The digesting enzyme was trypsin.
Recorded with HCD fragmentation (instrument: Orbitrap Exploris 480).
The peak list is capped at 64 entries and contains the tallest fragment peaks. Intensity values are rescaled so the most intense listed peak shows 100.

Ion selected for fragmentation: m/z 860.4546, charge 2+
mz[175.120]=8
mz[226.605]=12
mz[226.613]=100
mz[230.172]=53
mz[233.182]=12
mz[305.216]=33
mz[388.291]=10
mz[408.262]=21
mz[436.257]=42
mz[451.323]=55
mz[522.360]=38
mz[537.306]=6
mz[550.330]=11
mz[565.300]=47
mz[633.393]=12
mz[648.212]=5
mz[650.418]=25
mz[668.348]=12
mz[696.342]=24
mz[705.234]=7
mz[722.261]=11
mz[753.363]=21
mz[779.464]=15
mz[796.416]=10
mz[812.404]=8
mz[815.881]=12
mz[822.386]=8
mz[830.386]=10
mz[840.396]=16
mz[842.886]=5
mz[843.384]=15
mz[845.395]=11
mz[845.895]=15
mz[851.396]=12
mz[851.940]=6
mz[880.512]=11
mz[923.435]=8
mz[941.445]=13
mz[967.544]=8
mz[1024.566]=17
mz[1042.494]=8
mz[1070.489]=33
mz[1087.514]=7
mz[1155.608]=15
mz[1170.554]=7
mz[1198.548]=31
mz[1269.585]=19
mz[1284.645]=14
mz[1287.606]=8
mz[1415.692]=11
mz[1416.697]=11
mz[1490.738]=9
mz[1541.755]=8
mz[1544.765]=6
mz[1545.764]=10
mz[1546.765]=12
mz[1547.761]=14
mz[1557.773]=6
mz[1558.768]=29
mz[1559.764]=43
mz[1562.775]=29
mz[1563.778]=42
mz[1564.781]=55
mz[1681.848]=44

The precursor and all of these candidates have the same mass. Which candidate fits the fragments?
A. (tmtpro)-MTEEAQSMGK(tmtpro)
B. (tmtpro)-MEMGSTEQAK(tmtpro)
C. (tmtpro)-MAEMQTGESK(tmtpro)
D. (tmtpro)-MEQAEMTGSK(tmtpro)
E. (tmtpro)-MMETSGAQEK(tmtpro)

(tmtpro)-MEMGSTEQAK(tmtpro) (B).

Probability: 0.99
Fragment assignments: 305.216 (whole tag) | 408.262 (a1) | 436.257 (b1) | 451.323 (y1) | 522.360 (y2) | 537.306 (a2) | 565.300 (b2) | 633.393 (y3-NH3) | 650.418 (y3) | 668.348 (a3) | 696.342 (b3) | 753.363 (b4) | 779.464 (y4) | 812.404 (a5) | 822.386 (b5-H2O) | 840.396 (b5) | 851.940 (p-NH3 2+) | 880.512 (y5) | 923.435 (b6-H2O) | 941.445 (b6) | 967.544 (y6) | 1024.566 (y7) | 1042.494 (a7) | 1070.489 (b7) | 1155.608 (y8) | 1170.554 (a8) | 1198.548 (b8) | 1269.585 (b9) | 1284.645 (y9)